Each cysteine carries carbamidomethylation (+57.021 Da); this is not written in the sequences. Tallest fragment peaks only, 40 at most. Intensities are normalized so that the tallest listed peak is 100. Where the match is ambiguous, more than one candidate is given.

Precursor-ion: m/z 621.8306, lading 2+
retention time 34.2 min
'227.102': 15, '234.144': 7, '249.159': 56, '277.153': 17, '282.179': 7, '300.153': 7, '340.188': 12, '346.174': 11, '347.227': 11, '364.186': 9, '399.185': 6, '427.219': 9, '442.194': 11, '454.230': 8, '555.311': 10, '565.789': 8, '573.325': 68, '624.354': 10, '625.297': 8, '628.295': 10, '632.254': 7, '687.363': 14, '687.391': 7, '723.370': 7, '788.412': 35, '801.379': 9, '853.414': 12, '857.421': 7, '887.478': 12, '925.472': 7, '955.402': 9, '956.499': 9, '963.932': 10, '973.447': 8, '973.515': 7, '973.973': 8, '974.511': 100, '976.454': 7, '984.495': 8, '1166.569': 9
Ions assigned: 687.391: y7 | 340.188: b3 | 427.219: b4
Candidates:
1. LPESEVAALDAK (prob. 90%)
Mods: none | Formula: C54H91N13O20 | Theoretical neutral mass: 1241.6503 Da | Intensity explained: 5% | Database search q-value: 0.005 | Measured neutral mass: 1241.647 Da

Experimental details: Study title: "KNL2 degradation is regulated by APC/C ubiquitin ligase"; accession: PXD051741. Organism of origin: Arabidopsis thaliana. Sample conditions: extract: IgG bead affinity purification, in-gel tryptic digest. The peptides come from proteins digested with trypsin. Acquired on maXis.